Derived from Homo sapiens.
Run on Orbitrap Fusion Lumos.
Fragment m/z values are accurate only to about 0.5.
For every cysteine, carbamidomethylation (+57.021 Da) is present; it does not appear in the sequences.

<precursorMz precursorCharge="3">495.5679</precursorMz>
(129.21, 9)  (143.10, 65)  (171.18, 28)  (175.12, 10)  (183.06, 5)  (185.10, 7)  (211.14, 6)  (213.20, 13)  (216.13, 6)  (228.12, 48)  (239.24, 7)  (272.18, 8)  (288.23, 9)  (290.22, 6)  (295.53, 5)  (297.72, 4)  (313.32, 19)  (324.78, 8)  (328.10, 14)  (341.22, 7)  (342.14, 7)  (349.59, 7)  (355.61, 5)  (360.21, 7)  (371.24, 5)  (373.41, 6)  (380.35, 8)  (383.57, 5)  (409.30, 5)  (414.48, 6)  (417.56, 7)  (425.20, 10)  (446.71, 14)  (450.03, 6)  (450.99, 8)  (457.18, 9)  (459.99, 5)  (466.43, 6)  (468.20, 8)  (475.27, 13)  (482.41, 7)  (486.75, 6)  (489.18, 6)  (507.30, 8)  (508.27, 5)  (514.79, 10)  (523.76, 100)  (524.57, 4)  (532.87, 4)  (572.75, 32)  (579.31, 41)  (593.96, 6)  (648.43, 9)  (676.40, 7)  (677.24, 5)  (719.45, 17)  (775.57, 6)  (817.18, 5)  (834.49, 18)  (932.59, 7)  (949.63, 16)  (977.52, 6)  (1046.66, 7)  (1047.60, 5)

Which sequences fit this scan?
GLGLPDDAS(ph)PGHLR [near certain]

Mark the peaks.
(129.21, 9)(?)  (143.10, 65)(a(2))  (171.18, 28)(b(2))  (175.12, 10)(y(1))  (183.06, 5)(?)  (185.10, 7)(?)  (211.14, 6)(?)  (213.20, 13)(y(3)++)  (216.13, 6)(?)  (228.12, 48)(b(3))  (239.24, 7)(?)  (272.18, 8)(?)  (288.23, 9)(y(2))  (290.22, 6)(y(5)++)  (295.53, 5)(?)  (297.72, 4)(?)  (313.32, 19)(a(4))  (324.78, 8)(y(6)-H3PO4++)  (328.10, 14)(?)  (341.22, 7)(b(4))  (342.14, 7)(?)  (349.59, 7)(?)  (355.61, 5)(?)  (360.21, 7)(y(7)-H3PO4++)  (371.24, 5)(?)  (373.41, 6)(?)  (380.35, 8)(?)  (383.57, 5)(?)  (409.30, 5)(y(7)++)  (414.48, 6)(?)  (417.56, 7)(?)  (425.20, 10)(y(3))  (446.71, 14)(?)  (450.03, 6)(?)  (450.99, 8)(?)  (457.18, 9)(?)  (459.99, 5)(?)  (466.43, 6)(?)  (468.20, 8)(?)  (475.27, 13)(y(9)-H3PO4++)  (482.41, 7)(?)  (486.75, 6)(?)  (489.18, 6)(?)  (507.30, 8)(?)  (508.27, 5)(?)  (514.79, 10)(?)  (523.76, 100)(y(10)-H3PO4++)  (524.57, 4)(?)  (532.87, 4)(?)  (572.75, 32)(y(10)++)  (579.31, 41)(y(5))  (593.96, 6)(?)  (648.43, 9)(y(6)-H3PO4)  (676.40, 7)(?)  (677.24, 5)(?)  (719.45, 17)(y(7)-H3PO4)  (775.57, 6)(?)  (817.18, 5)(?)  (834.49, 18)(y(8)-H3PO4)  (932.59, 7)(?)  (949.63, 16)(?)  (977.52, 6)(?)  (1046.66, 7)(?)  (1047.60, 5)(?)

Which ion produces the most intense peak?
The peak at m/z 523.76 is the ion y(10)-H3PO4++, which here means the last 10 residues (PDDASPGHLR), charge 2+ after loss of phosphoric acid.